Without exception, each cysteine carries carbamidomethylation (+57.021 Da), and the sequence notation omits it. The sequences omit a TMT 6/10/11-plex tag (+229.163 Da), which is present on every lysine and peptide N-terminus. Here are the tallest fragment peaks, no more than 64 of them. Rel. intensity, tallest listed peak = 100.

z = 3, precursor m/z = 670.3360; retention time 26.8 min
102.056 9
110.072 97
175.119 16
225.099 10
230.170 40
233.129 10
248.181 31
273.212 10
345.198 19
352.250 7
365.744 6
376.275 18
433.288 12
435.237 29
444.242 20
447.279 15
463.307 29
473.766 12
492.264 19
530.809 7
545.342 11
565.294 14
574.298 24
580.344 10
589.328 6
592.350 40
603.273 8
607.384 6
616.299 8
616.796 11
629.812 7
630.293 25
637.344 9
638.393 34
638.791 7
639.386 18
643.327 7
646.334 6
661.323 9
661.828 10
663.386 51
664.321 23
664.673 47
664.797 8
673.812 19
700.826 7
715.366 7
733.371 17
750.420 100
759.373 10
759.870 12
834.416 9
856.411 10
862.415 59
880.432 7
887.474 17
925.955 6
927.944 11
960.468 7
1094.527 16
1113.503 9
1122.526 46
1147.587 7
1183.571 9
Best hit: DFPGSEPYHSAESK (99%)
Modifications: only the fixed ones; Precursor error: -4.1 ppm; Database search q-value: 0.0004; Order taken from the database: P3-G4, P7-Y8
Explained peaks:
  102.06 imm E
  110.07 imm H
  225.10 internal HS
  230.17 cleaved tag
  345.20 b1
  376.28 y1
  435.24 y6-H2O^2+
  444.24 y6^2+
  463.31 y2
  492.26 b2
  565.29 y8-H2O^2+
  574.30 y8^2+
  592.35 y3
  629.81 y9-H2O^2+
  630.29 b9^2+
  646.33 b4
  663.39 y4
  673.81 b10^2+
  715.37 b5-H2O
  733.37 b5
  750.42 y5
  759.37 y12^2+
  759.87 y12^2+ M+1
  834.42 a6
  862.42 b6
  887.47 y6
  1094.53 a8
  1122.53 b8
  1147.59 y8

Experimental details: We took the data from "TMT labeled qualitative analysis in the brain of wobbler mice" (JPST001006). This one is from Mus musculus. Sample conditions: material: brain; tmt mix: wobbler and wild type; fraction: 5. Enzyme: trypsin. The mass spectrometer was Q Exactive.